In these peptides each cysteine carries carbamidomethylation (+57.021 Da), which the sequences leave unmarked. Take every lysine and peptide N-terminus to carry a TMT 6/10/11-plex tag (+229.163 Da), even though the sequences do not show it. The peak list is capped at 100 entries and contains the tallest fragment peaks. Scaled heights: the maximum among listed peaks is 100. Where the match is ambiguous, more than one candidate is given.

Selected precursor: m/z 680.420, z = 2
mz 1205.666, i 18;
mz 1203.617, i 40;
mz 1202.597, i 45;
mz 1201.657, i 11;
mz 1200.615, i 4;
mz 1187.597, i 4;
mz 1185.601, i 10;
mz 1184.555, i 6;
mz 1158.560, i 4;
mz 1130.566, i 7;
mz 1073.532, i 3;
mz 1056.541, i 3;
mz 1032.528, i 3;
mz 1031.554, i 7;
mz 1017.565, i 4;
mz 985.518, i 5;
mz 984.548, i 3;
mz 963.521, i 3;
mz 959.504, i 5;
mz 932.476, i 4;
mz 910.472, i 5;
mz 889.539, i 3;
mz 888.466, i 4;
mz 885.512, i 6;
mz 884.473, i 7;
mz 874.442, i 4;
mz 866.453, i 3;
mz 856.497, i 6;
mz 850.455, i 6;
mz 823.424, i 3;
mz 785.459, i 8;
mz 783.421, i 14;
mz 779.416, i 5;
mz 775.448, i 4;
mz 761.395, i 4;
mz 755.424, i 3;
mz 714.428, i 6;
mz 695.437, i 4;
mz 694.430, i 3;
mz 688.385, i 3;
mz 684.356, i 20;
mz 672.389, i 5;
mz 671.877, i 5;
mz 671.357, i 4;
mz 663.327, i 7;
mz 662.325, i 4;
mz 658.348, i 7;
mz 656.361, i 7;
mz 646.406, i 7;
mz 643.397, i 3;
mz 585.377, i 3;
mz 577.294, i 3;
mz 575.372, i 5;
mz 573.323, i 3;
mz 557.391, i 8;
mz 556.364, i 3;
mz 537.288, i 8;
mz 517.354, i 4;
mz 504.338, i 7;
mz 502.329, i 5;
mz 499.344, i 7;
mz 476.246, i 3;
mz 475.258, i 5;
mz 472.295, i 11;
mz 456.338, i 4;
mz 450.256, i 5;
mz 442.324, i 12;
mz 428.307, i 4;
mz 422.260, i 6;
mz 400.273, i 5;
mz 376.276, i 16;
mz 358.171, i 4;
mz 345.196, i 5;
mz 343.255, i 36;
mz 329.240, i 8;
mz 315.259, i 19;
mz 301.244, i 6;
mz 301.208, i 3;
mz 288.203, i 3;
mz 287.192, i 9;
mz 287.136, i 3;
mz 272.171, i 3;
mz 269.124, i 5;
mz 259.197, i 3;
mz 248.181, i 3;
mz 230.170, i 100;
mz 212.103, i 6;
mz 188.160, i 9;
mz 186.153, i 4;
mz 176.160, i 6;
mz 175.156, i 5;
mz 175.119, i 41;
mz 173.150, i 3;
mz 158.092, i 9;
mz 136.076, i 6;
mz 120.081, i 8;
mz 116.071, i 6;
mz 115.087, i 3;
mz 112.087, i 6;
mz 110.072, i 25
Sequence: LELEAAQK (high, 99%)
Formula: C55[13C]8H108N12[15N]2O18
Calculated monoisotopic mass: 1358.8175 Da
Explained intensity: 29%
Backbone bonds with an ion: 7 of 7
Protein's organism: Homo sapiens
Order not fixed by the main ion series: none
Interpreted peaks: 230.170 intact tag; 315.259 a1; 343.255 b1; 376.276 y1; 472.295 b2; 504.338 y2; 557.391 a3; 575.372 y3; 585.377 b3; 646.406 y4; 714.428 b4; 775.448 y5; 785.459 b5; 856.497 b6; 984.548 b7; 1017.565 y7
Another precursor seems to contribute: GYSFVTTAER (2+, m/z 680.36): 175.119 y1; 450.256 b2; 476.246 y4; 537.288 b3; 577.294 y5; 684.356 b4; 783.421 b5; 823.424 y7; 884.473 b6; 985.518 b7; 1185.601 b9

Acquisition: Sample organism: Homo sapiens. Sample conditions: run type: fraction series; material: synovial tissue; mixed groups: rheumatoid arthritis pools and osteoarthritis pools; extract: high pH reversed-phase peptide fraction. Digest: trypsin. These are HCD spectra acquired on Q Exactive.